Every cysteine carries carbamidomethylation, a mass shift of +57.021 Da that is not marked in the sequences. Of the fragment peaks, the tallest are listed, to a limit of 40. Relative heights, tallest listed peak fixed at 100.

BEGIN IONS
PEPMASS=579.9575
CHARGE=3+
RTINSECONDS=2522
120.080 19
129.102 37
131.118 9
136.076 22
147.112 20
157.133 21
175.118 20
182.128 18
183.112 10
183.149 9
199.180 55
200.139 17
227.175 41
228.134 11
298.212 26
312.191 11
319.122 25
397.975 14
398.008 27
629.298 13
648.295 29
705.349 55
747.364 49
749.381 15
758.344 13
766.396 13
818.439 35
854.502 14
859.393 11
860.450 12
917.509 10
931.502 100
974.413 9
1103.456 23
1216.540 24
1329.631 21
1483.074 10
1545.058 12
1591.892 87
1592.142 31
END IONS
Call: IPPTLLEDTEESHTR (strong, 90%)
Monoisotopic mass: 1736.8581 Da
Matched intensity: 14%
Bonds covered: 8 of 14
Protein match: Titin (A0A5K4F423)
Position in protein: 1926-1940
Neutral mass: 1736.851 Da
Residues whose order the peaks leave open: I1-T4, E11-T14
Annotation: 175.118 = y1 | 183.149 = a2 | 629.298 = y5 | 758.344 = y6 | 859.393 = y7 | 974.413 = y8 | 1103.456 = y9 | 1216.540 = y10 | 1329.631 = y11
Apparently also in the isolation window: LIAIVGNTGDGK/2 at m/z 579.33, with 147.112 = y1 | 227.175 = b2 | 298.212 = b3 | 648.295 = y7 | 747.364 = y8 | 860.450 = y9

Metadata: Organism: Schistosoma mansoni. Recorded for this sample: material: esophageal fragment of adult worm; time: adult, 45 days after mouse infection. Protease for the digest: trypsin. Acquisition was done on Q Exactive HF.